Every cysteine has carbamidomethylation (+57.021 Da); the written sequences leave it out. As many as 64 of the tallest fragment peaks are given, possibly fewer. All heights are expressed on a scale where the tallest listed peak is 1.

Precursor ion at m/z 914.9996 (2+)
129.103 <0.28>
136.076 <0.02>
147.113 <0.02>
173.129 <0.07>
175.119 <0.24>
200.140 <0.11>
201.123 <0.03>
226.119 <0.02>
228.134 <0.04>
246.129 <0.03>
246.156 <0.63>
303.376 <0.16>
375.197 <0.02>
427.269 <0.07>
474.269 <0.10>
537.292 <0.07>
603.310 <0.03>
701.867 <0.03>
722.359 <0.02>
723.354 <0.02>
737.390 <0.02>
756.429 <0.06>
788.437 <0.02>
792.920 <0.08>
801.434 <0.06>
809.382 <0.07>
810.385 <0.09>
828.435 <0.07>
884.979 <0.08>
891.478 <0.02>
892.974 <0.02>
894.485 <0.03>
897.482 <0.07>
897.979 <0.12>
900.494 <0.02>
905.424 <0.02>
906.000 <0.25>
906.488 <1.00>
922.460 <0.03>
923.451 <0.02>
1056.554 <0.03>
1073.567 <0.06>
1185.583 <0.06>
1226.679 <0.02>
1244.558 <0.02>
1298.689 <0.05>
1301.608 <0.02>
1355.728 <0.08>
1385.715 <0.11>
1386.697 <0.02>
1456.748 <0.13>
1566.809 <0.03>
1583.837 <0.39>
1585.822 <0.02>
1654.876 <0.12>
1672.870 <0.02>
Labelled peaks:
* 175.119 = y1
* 246.156 = y2
* 375.197 = y3
* 474.269 = y4
* 603.310 = y5
* 1073.567 = y9
* 537.292 = y9²⁺
* 701.867 = y12²⁺
* 737.390 = y13²⁺
* 801.434 = y14²⁺
* 228.134 = b2
* 427.269 = b4
* 756.429 = b7
* 1226.679 = b11
* 1355.728 = b12
* 1583.837 = b14
* 1654.876 = b15
* 1056.554 = y9-NH3
* 1185.583 = y10-NH3
* 1385.715 = y12-NH3
* 1456.748 = y13-NH3
* 792.920 = y14-NH3²⁺
* 1566.809 = b14-NH3
* 200.140 = a2
* 906.000 = precursor-H2O²⁺
* 906.488 = precursor-NH3²⁺
* 173.129 = internal SL-CO
* 201.123 = internal SL
Suggested sequence: NLKASLENSLREVEAR
P(correct): 99%
Other possibilities: none
Chemical formula: C76H133N25O27
Calculated mass: 1827.9803 Da
Error: +2.4 ppm
Bond coverage: 9 of 15
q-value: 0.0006
Protein: Keratin, type I cytoskeletal 18 (KRT18, P05783)
Position in protein: 315-330
Species: Homo sapiens
Neutral mass: 1827.985 Da
Order not shown by the fragments: N1-L2, S5-E7, N8-R11

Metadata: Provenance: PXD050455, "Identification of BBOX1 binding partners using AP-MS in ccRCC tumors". The sample was prepared from Homo sapiens. Digested with trypsin. Spectra from Q Exactive HF, fragmentation method HCD.